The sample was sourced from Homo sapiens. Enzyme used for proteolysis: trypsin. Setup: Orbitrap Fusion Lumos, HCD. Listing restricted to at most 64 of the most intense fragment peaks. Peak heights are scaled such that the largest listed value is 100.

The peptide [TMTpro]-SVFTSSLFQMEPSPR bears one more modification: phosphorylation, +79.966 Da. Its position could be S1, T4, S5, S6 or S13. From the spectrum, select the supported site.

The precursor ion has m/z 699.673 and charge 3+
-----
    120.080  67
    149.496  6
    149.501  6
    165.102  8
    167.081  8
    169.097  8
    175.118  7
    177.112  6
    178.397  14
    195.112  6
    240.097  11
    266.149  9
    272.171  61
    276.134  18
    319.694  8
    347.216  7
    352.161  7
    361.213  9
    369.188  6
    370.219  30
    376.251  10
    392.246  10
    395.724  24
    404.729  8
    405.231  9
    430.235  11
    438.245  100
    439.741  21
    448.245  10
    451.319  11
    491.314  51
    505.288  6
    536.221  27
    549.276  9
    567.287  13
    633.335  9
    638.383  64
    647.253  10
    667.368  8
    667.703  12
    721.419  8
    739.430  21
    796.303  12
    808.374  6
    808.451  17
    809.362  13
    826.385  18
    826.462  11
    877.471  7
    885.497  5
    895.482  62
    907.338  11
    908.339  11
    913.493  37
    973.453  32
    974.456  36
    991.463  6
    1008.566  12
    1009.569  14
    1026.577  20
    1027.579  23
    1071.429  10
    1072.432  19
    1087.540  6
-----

Assigned site S13: [TMTpro]-SVFTSSLFQMEPS[Phospho]PR. For y4 at 536.221, b6 at 913.493 and b7 at 1026.577, S13 gives a match and placement on S6 gives none. When tested against y4 at 536.221, b6 at 913.493 and b7 at 1026.577, the placement at S13 holds and the placement at S5 does not. Take y4 at 536.221, b4 at 739.430 and b6 at 913.493: this evidence fits S13 and not T4.

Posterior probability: 99%
Explained peaks: imm F (120.080); y1 (175.118); y2 (272.171); FQ internal (276.134); b1 (392.246); y4-98 (438.245); b2 (491.314); y4 (536.221); y5-98 (567.287); b3 (638.383); y5-18 (647.253); b4-18 (721.419); b4 (739.430); y6 (796.303); b5-18 (808.451); y7-98 (826.385); b5 (826.462); a6 (885.497); b6-18 (895.482); y7-17 (907.338); y7-17+i (908.339); b6 (913.493); y8-98 (973.453); y8-98+i (974.456); b7-18 (1008.566); b7-18+i (1009.569); b7 (1026.577); b7+i (1027.579); y8 (1071.429)